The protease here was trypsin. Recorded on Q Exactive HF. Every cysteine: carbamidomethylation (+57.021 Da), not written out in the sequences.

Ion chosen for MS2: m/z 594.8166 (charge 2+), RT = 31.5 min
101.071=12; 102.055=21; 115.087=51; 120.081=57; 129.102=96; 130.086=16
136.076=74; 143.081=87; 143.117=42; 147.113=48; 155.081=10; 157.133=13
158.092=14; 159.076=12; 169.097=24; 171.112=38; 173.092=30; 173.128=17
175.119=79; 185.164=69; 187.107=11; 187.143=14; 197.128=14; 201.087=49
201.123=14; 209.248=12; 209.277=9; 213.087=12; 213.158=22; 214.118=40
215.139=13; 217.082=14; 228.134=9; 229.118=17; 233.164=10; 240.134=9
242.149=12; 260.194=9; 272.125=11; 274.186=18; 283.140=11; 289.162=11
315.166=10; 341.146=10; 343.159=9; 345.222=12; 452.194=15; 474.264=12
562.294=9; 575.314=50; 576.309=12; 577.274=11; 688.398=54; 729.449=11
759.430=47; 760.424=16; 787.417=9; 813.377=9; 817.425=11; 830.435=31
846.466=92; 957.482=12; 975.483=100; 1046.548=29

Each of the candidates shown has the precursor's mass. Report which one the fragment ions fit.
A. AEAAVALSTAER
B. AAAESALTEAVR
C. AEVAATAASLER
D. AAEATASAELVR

Option B, AAAESALTEAVR. In terms of matched b and y ions, the counts are 5 for A, 12 for B, 3 for C and 7 for D.

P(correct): 0.99
Ions assigned: y1+ = 175.12, y2+ = 274.19, y3+ = 345.22, y4+ = 474.26, y5+ = 575.31, y6+ = 688.40, y7+ = 759.43, y8+ = 846.47, y10+ = 1046.55, b2+ = 143.08, b3+ = 214.12, b4+ = 343.16, y1-NH3+ = 158.09, a2+ = 115.09, a4+ = 315.17, int AAE = 272.13, imm E = 102.06